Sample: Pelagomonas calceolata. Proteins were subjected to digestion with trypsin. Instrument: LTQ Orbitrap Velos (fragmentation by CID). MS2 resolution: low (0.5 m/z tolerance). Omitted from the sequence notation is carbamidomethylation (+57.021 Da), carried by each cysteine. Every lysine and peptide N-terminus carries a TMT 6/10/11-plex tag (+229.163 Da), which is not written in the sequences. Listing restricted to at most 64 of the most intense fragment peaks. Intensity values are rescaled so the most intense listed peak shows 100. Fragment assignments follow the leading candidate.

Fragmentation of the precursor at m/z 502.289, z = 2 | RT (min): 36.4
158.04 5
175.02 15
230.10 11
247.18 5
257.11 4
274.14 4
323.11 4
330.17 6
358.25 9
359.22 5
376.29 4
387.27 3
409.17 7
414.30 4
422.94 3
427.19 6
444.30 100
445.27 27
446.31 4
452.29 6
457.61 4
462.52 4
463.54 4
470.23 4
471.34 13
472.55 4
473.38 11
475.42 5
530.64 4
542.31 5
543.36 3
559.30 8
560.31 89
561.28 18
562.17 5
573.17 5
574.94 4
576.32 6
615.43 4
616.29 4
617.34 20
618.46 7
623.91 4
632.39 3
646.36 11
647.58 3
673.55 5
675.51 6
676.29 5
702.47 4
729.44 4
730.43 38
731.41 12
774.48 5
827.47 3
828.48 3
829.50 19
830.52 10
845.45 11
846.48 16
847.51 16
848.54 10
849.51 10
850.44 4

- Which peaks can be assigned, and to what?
  175.02 [y1], 274.14 [y2], 387.27 [y3], 444.30 [y4], 559.30 [y5], 646.36 [y6], 358.25 [b1], 445.27 [b2], 560.31 [b3], 617.34 [b4], 730.43 [b5], 829.50 [b6], 330.17 [a1], 446.31 [b2 M+1], 561.28 [b3 M+1], 618.46 [b4 M+1], 731.41 [b5 M+1], 830.52 [b6 M+1]

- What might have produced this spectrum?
  * QSDGLVR, 99%

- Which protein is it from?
  MYND-type domain-containing protein (PCAL00307_LOCUS18273, A0A7S4A433), residues 194 to 200.

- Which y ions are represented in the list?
  y1, y2, y3, y4, y5 and y6.